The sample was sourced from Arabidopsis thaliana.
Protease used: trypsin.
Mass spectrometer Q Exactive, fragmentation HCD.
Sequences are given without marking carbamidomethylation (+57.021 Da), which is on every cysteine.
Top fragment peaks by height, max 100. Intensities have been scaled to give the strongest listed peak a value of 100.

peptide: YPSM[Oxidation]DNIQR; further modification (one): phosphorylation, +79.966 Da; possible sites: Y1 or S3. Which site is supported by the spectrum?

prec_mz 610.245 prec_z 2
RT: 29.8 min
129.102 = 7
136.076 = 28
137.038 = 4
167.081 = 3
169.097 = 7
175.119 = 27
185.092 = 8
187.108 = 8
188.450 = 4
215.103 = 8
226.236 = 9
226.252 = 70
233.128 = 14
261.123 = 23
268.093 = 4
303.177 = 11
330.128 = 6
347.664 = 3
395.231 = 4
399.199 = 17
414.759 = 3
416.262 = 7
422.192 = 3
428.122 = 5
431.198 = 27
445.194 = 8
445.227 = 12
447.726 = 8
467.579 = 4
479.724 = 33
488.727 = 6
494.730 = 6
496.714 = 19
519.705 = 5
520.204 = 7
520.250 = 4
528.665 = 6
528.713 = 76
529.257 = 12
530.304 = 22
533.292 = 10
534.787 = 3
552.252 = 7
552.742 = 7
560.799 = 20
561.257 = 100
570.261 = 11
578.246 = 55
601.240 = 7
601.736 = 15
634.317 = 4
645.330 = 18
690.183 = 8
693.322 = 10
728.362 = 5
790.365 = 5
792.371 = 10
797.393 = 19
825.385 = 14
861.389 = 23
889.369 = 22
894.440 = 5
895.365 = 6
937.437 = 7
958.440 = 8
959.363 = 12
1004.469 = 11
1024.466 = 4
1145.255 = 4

Putting the modification on S3 matches b2 at 261.123, y8 2+ at 528.713 and y7 at 959.363; putting it on Y1 does not. The modification sits at S3, so the peptide is YPS[Phospho]M[Oxidation]DNIQR.

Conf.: confident
Labelled peaks:
| m/z | ion |
|---|---|
| 136.076 | Y immonium |
| 175.119 | y1 |
| 233.128 | a2 |
| 261.123 | b2 |
| 303.177 | y2 |
| 416.262 | y3 |
| 428.122 | b3 |
| 431.198 | y7-H3PO4 2+ |
| 479.724 | y8-H3PO4 2+ |
| 496.714 | y8-CH4SO 2+ |
| 519.705 | y8-H2O 2+ |
| 520.204 | y8-NH3 2+ |
| 528.713 | y8 2+ |
| 530.304 | y4 |
| 561.257 | p-H3PO4 2+ |
| 578.246 | p-CH4SO 2+ |
| 601.240 | p-H2O 2+ |
| 601.736 | p-NH3 2+ |
| 645.330 | y5 |
| 690.183 | b5 |
| 792.371 | y6 |
| 861.389 | y7-H3PO4 |
| 895.365 | y7-CH4SO |
| 958.440 | y8-H3PO4 |
| 959.363 | y7 |